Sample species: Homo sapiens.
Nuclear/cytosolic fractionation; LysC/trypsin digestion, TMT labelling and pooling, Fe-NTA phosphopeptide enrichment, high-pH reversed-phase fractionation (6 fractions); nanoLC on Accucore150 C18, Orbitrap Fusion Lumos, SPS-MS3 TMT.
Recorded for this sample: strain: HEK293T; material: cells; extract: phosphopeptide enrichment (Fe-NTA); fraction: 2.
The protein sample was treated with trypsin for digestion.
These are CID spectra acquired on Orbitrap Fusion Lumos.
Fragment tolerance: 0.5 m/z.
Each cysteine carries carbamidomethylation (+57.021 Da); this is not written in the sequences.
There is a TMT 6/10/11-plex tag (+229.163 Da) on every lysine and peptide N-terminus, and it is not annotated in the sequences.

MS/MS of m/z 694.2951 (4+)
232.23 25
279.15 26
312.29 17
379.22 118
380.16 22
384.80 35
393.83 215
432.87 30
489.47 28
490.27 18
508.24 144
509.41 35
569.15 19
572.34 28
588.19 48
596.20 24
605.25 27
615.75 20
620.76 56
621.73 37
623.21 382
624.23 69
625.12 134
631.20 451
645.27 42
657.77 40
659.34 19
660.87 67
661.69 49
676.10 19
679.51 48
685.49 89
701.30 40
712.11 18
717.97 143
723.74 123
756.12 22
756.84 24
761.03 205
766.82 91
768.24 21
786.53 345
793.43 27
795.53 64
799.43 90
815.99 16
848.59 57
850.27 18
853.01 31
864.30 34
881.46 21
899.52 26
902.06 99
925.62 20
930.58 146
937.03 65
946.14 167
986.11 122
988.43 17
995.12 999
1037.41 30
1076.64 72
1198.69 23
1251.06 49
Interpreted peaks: 995.12 (b14++), 623.21 (y5), 786.53 (y6), 393.83 (y6++), 761.03 (b10++), 946.14 (b14-H3PO4++), 930.58 (b13++), 508.24 (y4), 986.11 (b14-H2O++), 379.22 (y3), 902.06 (b12++), 1076.64 (b15++), 624.23 (y5 isotope), 795.53 (b11-H3PO4++), 701.30 (b4), 509.41 (y4 isotope), 864.30 (b5), 853.01 (b12-H3PO4++), 1037.41 (y16++), 572.34 (b3), 899.52 (y14++), 232.23 (y2), 756.84 (y12++), 1198.69 (b17++), 380.16 (y3 isotope), 881.46 (b13-H3PO4++)
Matches:
* ENVEYIEREES(ph)DGEYDEFGR (prob. 99%)
Modified residues: phosphorylation on S11 | Precursor error: -3.0 ppm | Explained intensity: 62% | Backbone bonds with an ion: 13 of 19 | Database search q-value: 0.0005 | Species: Homo sapiens | Precursor neutral mass: 2773.151 Da